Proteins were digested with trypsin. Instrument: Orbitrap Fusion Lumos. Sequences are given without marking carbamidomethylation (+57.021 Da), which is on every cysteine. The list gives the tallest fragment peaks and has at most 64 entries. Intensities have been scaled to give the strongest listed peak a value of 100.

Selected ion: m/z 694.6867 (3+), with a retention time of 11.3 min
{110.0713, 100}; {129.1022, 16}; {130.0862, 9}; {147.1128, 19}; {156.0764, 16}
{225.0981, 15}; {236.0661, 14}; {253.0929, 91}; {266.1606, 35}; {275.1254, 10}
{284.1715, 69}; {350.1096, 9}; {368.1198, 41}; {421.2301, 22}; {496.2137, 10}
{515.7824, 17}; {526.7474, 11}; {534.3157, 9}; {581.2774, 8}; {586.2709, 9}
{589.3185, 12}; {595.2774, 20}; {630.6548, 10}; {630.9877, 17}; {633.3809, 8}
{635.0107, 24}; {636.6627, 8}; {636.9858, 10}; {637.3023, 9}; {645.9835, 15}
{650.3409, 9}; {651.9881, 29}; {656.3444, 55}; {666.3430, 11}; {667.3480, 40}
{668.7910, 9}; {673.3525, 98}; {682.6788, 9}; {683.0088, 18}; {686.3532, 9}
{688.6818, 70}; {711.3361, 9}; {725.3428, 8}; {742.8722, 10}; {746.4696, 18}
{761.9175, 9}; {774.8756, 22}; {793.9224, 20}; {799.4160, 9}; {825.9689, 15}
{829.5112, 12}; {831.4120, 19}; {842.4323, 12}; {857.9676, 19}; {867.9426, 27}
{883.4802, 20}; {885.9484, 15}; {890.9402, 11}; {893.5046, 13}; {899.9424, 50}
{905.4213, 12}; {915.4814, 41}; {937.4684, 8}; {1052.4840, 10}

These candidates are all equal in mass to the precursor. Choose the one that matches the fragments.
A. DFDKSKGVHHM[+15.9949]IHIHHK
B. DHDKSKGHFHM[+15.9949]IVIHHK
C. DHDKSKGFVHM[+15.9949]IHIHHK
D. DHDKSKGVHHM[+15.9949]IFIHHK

The answer is DHDKSKGHFHM[+15.9949]IVIHHK, option B.

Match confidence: confident
Assigned peaks: 110.07 imm(H) | 129.10 y1-H2O | 130.09 y1-NH3 | 147.11 y1 | 225.10 a2 | 253.09 b2 | 266.16 y2-H2O | 275.13 internal HH | 284.17 y2 | 350.11 b3-H2O | 368.12 b3 | 421.23 y3 | 496.21 b4 | 515.78 y8++ | 526.75 b9++ | 534.32 y4 | 586.27 b10-H2O++ | 589.32 y9++ | 595.28 b10++ | 633.38 y5 | 656.34 y16+++ | 668.79 b11++ | 673.35 p-CH4SO+++ | 686.35 y11++ | 688.68 p-H2O+++ | 711.34 b6 | 725.34 b12++ | 746.47 y6 | 761.92 y13-CH4SO++ | 774.88 b13++ | 793.92 y13++ | 825.97 y14-CH4SO++ | 831.41 b14++ | 857.97 y14++ | 883.48 y15-CH4SO++ | 890.94 b15-H2O++ | 893.50 y7 | 899.94 b15++ | 905.42 b8 | 915.48 y15++ | 1052.48 b9